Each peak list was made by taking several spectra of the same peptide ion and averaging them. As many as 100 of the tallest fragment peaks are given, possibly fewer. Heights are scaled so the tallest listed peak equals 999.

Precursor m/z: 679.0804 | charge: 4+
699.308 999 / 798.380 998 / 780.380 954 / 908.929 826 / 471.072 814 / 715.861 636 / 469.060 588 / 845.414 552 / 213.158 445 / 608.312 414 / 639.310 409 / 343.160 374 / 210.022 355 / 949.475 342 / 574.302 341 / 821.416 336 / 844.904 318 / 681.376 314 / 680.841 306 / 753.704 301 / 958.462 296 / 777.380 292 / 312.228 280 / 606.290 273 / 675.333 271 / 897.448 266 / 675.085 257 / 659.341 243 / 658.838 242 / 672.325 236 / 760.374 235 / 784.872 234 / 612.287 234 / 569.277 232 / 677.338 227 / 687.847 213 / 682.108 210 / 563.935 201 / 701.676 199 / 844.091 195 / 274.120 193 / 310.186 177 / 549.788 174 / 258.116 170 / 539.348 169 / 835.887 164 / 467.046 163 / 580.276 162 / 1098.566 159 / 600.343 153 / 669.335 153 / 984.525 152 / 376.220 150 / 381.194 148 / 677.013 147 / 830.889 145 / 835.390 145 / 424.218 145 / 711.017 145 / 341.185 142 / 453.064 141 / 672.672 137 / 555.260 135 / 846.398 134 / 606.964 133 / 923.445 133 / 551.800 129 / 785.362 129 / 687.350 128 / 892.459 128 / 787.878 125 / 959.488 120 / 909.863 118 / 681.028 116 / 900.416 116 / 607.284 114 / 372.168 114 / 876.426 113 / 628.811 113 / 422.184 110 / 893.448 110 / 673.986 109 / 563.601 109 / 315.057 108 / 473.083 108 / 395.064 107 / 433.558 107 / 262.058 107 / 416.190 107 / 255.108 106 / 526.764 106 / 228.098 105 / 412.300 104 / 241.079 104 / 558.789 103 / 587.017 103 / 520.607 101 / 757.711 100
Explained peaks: 424.218 -> y3 +NYK; 555.260 -> y4 +M; 612.287 -> y5 +G; 699.308 -> y6 +S; 798.380 -> y7 +V; 897.448 -> y8 +V; 558.789 -> b10^2+; 608.312 -> b11^2+ +V; 658.838 -> b12^2+ +T; 687.350 -> b13^2+ +G; 715.861 -> b14^2+ +G; 780.380 -> b15^2+ +E; 844.904 -> b16^2+ +E; 563.601 -> b16^3+; 908.929 -> b17^2+ +Q; 606.290 -> b17^3+; 958.462 -> b18^2+ +V; 639.310 -> b18^3+; 672.325 -> b19^3+ +V; 569.277 -> y10-NH3^2+; 835.887 -> b16-H2O^2+; 900.416 -> b17-NH3^2+; 949.475 -> b18-H2O^2+; 563.935 -> b16^3+ 13C; 659.341 -> b12^2+ 13C; 687.847 -> b13^2+ 13C; 845.414 -> b16^2+ 13C
Rank 1: RANDGLRFGEVTGGEEQVVSGMNYK [99%]
Mods: none
Elemental formula: C114H181N35O40S
Calculated mass: 2712.2926 Da
Matched intensity: 43%
Residues whose order the peaks leave open: R1-E10, N23-K25

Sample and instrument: The sample is from Zea mays. Dissociation method: CID.